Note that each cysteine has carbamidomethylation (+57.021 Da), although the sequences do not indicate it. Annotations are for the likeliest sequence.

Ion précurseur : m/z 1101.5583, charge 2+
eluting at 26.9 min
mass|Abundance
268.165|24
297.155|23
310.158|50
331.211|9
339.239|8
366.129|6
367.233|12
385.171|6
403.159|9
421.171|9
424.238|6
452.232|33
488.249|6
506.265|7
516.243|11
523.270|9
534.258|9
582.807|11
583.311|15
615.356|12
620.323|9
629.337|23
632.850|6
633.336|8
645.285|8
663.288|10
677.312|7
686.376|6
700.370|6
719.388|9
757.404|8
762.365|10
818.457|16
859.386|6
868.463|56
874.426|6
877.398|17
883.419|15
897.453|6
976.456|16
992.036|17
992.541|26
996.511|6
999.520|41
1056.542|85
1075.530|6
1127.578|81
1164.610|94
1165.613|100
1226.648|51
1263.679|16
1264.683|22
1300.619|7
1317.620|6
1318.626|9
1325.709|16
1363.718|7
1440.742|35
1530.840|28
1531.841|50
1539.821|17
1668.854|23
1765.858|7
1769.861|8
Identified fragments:
- y3, 331.211
- y6, 615.356
- y10, 999.520
- y11, 1056.542
- y12, 1127.578
- y13, 1226.648
- y14, 1325.709
- y15, 1440.742
- y16, 1539.821
- y17, 1668.854
- b4, 421.171
- b5, 534.258
- b7, 762.365
- b8, 877.398
- b9, 976.456
- b10, 1075.530
- b4-H2O, 403.159
- b5-H2O, 516.243
- b6-H2O, 645.285
- b8-H2O, 859.386
- int(AGPA), 297.155
- int(PATD), 385.171
Candidates:
1) EAYGIEVDVVAGPATDNAVGVR 99%
Mods: none | Molecular formula: C95H152N26O34 | Calculated mass: 2201.0964 Da | Bonds covered: 11 of 21 | Order not shown by the fragments: E1-G4, P13-D16, N17-V19, G20-R22

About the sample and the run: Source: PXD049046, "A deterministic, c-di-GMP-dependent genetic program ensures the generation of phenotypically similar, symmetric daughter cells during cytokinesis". Sample organism: Myxococcus xanthus. Recorded for this sample: material: cells; treatment: biotin 100 µM and cephalexin 35 µg/ml; time: 4 h; medium: 1% CTT liquid medium; extract: streptavidin enrichment of biotinylated proteins, on-bead tryptic digest. Protease: trypsin. Precursors were fragmented using HCD; instrument: Orbitrap Exploris 480.